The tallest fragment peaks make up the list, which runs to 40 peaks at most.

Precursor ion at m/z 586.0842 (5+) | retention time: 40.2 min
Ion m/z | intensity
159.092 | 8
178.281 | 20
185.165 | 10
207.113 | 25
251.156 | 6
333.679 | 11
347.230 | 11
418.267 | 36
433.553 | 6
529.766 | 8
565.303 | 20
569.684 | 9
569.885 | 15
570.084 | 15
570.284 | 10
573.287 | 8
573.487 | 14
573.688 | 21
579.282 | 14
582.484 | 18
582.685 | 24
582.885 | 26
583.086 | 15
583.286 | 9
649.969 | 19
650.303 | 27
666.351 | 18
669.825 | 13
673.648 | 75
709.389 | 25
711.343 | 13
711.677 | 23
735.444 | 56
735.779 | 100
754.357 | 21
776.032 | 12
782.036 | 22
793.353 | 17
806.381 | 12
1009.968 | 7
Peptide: KSFWEDVKVNFDDAHEAIETM(ox)ASIK, very likely, 90%
Mods: oxidation on M21
Molecular formula: C130H196N32O43S
Precursor mass error: -0.3 ppm
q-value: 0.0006
Order taken from the database: K1-D6, V7-E16, S23-K25
Peak identities: 673.648 is b17+++; 418.267 is y4; 650.303 is b16+++ M+1; 582.885 is p-NH3^5 M+1; 582.685 is p-NH3^5; 711.677 is b18+++ M+1; 754.357 is b19+++; 573.688 is p-CH4SO^5 M+2; 565.303 is y5; 649.969 is b16+++; 582.484 is p-H2O^5; 666.351 is y6; 793.353 is b6; 583.086 is p-NH3^5 M+2; 573.487 is p-CH4SO^5 M+1; 711.343 is b18+++; 333.679 is y6++; 347.230 is y3; 583.286 is p-NH3^5 M+3; 573.287 is p-CH4SO^5; 159.092 is immonium W; 1009.968 is b17++

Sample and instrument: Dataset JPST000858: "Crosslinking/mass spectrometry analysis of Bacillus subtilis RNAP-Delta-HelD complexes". Recorded for this sample: organism: Bacillus subtilis; material: purified RNA polymerase complex; genotype: RNAP from helD and rpoE (delta) deletion strain; treatment: delta and HelD added; extract: SEC-enriched crosslinked peptides; fraction: SEC fraction 6. Cleaved with trypsin. The spectra were recorded on Orbitrap Fusion Lumos.